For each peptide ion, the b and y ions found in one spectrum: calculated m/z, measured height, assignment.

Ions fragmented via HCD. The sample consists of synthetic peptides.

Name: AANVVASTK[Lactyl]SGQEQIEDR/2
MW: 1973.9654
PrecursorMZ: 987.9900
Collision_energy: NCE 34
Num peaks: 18
143.081 157 b2
175.119 600 y1
257.124 999 b3
290.146 238 y2
356.193 709 b4
419.188 240 y3
455.261 240 b5
501.267 105 b10^2
532.273 110 y4
660.331 157 y5
789.374 120 y6
974.454 354 y8
1061.486 714 y9
1261.602 358 y10
1362.650 334 y11
1449.682 731 y12
1520.719 874 y13
1619.787 302 y14

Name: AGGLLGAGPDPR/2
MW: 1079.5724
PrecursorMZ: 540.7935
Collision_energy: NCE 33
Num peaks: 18
129.066 21 b2
175.119 112 y1
186.087 99 b3
272.172 999 y2
299.171 165 b4
391.711 3 y8^2
412.255 27 b5
469.277 12 b6
484.251 18 y4
540.314 13 b7
541.273 99 y5
597.336 5 b8
612.310 68 y6
669.331 399 y7
782.416 192 y8
895.500 7 y9
952.521 7 y10
1009.543 4 y11

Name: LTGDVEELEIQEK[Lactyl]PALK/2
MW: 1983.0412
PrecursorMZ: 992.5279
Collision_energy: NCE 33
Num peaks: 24
147.113 182 y1
215.139 188 b2
260.197 126 y2
272.160 27 b3
331.234 54 y3
387.187 220 b4
428.287 999 y4
486.256 95 b5
615.298 68 b6
628.403 234 y5
744.341 100 b7
757.445 136 y6
857.425 41 b8
885.504 185 y7
986.468 52 b9
998.588 257 y8
1127.631 267 y9
1227.610 85 b11
1240.715 172 y10
1369.757 156 y11
1498.800 169 y12
1597.868 21 y13
1769.917 21 y15
1837.943 25 b16

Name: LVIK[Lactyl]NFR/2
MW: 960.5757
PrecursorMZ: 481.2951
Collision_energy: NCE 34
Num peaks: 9
175.119 139 y1
213.160 180 b2
318.677 13 y4^2
322.187 31 y2
375.219 64 y5^2
436.230 195 y3
636.346 461 y4
749.430 999 y5
848.499 175 y6